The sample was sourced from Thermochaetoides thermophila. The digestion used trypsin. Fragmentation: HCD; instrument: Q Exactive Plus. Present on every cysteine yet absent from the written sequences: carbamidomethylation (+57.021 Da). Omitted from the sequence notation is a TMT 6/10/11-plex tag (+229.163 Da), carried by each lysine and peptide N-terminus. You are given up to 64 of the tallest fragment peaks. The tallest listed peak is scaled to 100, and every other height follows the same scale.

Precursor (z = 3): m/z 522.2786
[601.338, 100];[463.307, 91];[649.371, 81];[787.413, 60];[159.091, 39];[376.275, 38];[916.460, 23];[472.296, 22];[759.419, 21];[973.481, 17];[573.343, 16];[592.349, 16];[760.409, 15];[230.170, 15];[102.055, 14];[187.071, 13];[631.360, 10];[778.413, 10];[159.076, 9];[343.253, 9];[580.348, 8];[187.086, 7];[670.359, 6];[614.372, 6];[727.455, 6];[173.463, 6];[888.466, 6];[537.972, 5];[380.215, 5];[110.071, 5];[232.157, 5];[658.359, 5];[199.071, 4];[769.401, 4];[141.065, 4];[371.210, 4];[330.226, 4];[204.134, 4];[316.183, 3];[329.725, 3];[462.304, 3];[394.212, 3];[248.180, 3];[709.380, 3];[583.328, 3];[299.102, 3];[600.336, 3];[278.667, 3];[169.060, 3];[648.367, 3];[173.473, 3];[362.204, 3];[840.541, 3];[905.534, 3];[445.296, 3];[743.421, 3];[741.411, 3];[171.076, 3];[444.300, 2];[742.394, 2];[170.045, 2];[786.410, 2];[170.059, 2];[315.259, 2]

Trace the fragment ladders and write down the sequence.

For the precursor at m/z 522.2786 in charge state 3+, the neutral mass is 1563.814 Da.

The y ladder begins at 19.018 (water plus a proton) and is read from the C-terminus:
y1 376.275: +357.257 = K(+229.16)
y2 463.307: +87.032 = S
y3 592.349: +129.042 = E
y4 649.371: +57.022 = G
y5 778.413: +129.042 = E
Going from the last y ion to the whole peptide (MH+): 786.41 = an unassigned stretch

Stepping through the b ions from the N-terminus, beginning from a proton (1.007):
b1 343.253: +342.246 = L/I with the terminal +229.16
b2 472.296: +129.043 = E
b3 601.338: +129.042 = E
b4 787.413: +186.075 = W
b5 916.460: +129.047 = E
b6 973.481: +57.021 = G
(MH+ - H2O) less the final b ion: 573.33 = an unassigned stretch

Assigned peptide LEEWEGESK, theoretical mass 1563.819 Da. These steps cannot tell L from I.

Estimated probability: 0.99
Identified fragments: 376.275 y1, 463.307 y2, 232.157 y2(2+), 592.349 y3, 649.371 y4, 778.413 y5, 343.253 b1, 472.296 b2, 601.338 b3, 787.413 b4, 916.460 b5, 973.481 b6, 445.296 y2-H2O, 631.360 y4-H2O, 316.183 y4-H2O(2+), 760.409 y5-H2O, 583.328 b3-H2O, 769.401 b4-H2O, 315.259 a1, 444.300 a2, 573.343 a3, 759.419 a4, 888.466 a5, 159.076 int(EG-CO), 169.060 int(EG-H2O), 187.071 int(EG), 102.055 immonium E, 159.091 immonium W, 230.170 whole tag